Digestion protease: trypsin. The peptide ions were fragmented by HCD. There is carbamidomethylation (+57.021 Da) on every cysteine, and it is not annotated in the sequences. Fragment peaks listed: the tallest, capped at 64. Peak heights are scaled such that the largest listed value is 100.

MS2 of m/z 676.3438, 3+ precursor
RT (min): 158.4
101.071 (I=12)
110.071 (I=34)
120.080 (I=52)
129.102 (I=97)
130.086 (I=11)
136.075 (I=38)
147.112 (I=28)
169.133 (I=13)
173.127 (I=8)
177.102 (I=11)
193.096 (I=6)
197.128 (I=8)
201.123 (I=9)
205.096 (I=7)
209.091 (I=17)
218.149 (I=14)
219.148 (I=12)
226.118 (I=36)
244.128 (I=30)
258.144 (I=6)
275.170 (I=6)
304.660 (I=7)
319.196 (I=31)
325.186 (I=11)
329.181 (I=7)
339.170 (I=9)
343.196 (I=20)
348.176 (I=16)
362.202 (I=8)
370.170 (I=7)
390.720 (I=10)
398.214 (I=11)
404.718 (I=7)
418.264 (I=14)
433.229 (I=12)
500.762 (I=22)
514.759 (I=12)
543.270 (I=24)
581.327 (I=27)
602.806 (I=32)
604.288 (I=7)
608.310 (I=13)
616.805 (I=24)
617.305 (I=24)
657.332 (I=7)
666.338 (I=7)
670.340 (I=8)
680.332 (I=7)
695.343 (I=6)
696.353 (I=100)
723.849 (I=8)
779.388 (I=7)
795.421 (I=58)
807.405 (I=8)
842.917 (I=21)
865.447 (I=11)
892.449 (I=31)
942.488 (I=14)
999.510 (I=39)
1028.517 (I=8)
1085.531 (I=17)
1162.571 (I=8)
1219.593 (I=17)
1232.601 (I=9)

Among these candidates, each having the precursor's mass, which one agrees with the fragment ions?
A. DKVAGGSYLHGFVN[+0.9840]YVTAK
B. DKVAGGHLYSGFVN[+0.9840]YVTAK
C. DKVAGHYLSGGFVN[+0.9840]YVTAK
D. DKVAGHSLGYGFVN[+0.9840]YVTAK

Option D, DKVAGHSLGYGFVN[+0.9840]YVTAK. The number of matched b and y ions is 23 for A, 23 for B, 25 for C and 32 for D.

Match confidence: firm, 99%
Fragment assignments: 147.112 -> y1 | 218.149 -> y2 | 319.196 -> y3 | 418.264 -> y4 | 581.327 -> y5 | 696.353 -> y6 | 795.421 -> y7 | 398.214 -> y7++ | 942.488 -> y8 | 999.510 -> y9 | 1162.571 -> y10 | 1219.593 -> y11 | 807.405 -> y15++ | 842.917 -> y16++ | 892.449 -> y17++ | 244.128 -> b2 | 343.196 -> b3 | 608.310 -> b6 | 304.660 -> b6++ | 695.343 -> b7 | 348.176 -> b7++ | 404.718 -> b8++ | 865.447 -> b9 | 433.229 -> b9++ | 1028.517 -> b10 | 514.759 -> b10++ | 1085.531 -> b11 | 543.270 -> b11++ | 1232.601 -> b12 | 616.805 -> b12++ | 666.338 -> b13++ | 723.849 -> b14++ | 129.102 -> y1-H2O | 130.086 -> y1-NH3 | 201.123 -> y2-NH3 | 226.118 -> b2-H2O | 325.186 -> b3-H2O | 339.170 -> b7-H2O++ | 657.332 -> b13-H2O++ | 670.340 -> precursor-H2O+++ | 177.102 -> GF-CO internal | 205.096 -> GF internal | 258.144 -> SLG internal | 110.071 -> imm H | 120.080 -> imm F | 136.075 -> imm Y | 617.305 -> b12++ 13C